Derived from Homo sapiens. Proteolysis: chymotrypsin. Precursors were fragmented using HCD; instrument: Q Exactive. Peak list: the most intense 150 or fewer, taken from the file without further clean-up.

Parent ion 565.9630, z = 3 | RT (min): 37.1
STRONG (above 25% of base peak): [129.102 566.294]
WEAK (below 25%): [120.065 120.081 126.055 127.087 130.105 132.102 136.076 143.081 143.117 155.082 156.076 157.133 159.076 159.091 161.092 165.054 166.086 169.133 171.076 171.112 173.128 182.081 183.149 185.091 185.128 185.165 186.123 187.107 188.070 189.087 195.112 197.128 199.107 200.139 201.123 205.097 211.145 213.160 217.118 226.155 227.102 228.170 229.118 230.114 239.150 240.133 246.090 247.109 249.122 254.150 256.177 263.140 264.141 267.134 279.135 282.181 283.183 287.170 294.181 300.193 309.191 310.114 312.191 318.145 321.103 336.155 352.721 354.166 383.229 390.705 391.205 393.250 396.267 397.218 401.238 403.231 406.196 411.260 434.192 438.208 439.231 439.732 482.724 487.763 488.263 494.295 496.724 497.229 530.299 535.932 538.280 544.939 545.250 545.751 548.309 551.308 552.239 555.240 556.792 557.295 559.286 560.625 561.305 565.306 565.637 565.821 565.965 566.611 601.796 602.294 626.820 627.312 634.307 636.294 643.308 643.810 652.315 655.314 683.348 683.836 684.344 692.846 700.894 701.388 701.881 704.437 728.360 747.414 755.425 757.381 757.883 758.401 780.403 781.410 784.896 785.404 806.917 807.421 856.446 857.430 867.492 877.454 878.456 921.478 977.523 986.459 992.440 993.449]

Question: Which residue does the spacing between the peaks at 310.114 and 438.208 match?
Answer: It works out to 128.094, which fits lysine (K) (residue mass 128.095).

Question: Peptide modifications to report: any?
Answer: Yes. Modification entry: deamidation on N1.

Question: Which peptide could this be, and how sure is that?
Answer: N(deam)GHKPPGSSEPITVKF
Chance of being right: 95%

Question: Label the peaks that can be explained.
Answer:
120.081  imm(F)
166.086  y1
197.128  y3^2
294.181  y2
310.114  b3
312.191  PIT internal
352.721  y6^2
393.250  y3
411.260  PITV internal
438.208  b4
494.295  y4
496.724  b10^2
497.229  b10^2 13C
545.250  b11^2
545.751  b11^2 13C
555.240  PPGSSE internal
565.965  parent^3
601.796  b12^2
602.294  b12^2 13C
643.308  b13-H2O^2
643.810  b13-H2O^2 13C
652.315  b13^2
692.846  b14-H2O^2
704.437  y6
757.381  b15-NH3^2
757.883  b15-NH3^2 13C
992.440  b10
993.449  b10 13C

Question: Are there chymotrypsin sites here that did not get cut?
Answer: Missed cleavages: none.

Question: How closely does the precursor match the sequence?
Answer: That is an error of +2.6 ppm, since the calculated m/z is 565.9615.

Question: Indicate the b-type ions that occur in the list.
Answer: b3, b4, b10, b11, b12 and b13.